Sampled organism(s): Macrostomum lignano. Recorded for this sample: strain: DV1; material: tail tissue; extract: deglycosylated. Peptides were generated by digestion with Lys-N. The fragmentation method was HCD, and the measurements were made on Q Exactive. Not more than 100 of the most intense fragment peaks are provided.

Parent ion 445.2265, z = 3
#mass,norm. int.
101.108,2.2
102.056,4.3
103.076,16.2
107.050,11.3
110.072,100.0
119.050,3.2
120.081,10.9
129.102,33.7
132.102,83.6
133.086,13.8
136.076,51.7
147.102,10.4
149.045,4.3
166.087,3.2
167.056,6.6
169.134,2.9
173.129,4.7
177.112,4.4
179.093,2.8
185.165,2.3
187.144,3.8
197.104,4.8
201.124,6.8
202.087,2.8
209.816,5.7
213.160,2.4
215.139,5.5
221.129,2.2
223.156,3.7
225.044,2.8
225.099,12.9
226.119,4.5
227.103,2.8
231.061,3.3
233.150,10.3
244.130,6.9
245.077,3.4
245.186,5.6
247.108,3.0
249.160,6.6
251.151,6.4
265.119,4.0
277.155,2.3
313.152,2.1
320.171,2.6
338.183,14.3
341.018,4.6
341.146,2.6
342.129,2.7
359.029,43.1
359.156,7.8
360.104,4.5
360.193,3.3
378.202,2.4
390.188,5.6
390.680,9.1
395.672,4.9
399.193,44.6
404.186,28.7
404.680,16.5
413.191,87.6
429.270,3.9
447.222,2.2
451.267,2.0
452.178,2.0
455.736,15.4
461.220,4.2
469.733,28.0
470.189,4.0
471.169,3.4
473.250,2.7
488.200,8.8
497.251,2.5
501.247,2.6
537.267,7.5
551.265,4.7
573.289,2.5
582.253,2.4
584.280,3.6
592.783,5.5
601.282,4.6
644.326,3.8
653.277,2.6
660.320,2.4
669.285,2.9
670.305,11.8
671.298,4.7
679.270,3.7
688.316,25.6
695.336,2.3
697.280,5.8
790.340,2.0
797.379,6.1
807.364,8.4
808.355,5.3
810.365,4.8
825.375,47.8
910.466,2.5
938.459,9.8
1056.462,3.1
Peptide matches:
#1 KDDELSHLYTL - 99%
PTMs: none
Molecular formula: C59H92N14O21
Monoisotopic mass: 1332.6561 Da
Mass error: +1.1 ppm
Share of listed intensity explained: 67%
Backbone bonds with an ion: 9 of 10
Precursor neutral mass: 1332.658 Da
Specificity: one end was not made by the enzyme
Ions assigned:
m/z 101.11: a1
m/z 102.06: imm E
m/z 110.07: imm H
m/z 132.10: y1
m/z 136.08: imm Y
m/z 173.13: internal-LS-CO
m/z 197.10: internal-SH-CO
m/z 201.12: internal-LS
m/z 215.14: y2-H2O
m/z 223.16: internal-HL-CO
m/z 225.10: internal-SH
m/z 226.12: b2-H2O
m/z 227.10: b2-NH3
m/z 231.06: internal-DD
m/z 233.15: y2
m/z 244.13: b2
m/z 245.08: internal-DE
m/z 247.11: internal-YT-H2O
m/z 249.16: internal-LY-CO
m/z 251.15: internal-HL
m/z 265.12: internal-YT
m/z 277.16: internal-LY
m/z 320.17: internal-LSH-H2O
m/z 338.18: internal-LSH
m/z 341.15: b3-H2O
m/z 342.13: b3-NH3
m/z 359.16: b3
m/z 360.10: internal-DDE
m/z 378.20: y3-H2O
m/z 404.19: b7-H2O 2+
m/z 404.68: b7-NH3 2+
m/z 413.19: b7 2+
m/z 451.27: internal-LSHL
m/z 461.22: b8-NH3 2+
m/z 469.73: b8 2+
m/z 470.19: b4-H2O
m/z 471.17: b4-NH3
m/z 488.20: b4
m/z 501.25: internal-SHLY
m/z 551.27: b9 2+
m/z 573.29: a5
m/z 592.78: b10-H2O 2+
m/z 601.28: b5
m/z 660.32: a6
m/z 670.31: b6-H2O
m/z 688.32: b6
m/z 797.38: a7
m/z 807.36: b7-H2O
m/z 808.36: b7-NH3
m/z 825.38: b7
m/z 910.47: a8
m/z 938.46: b8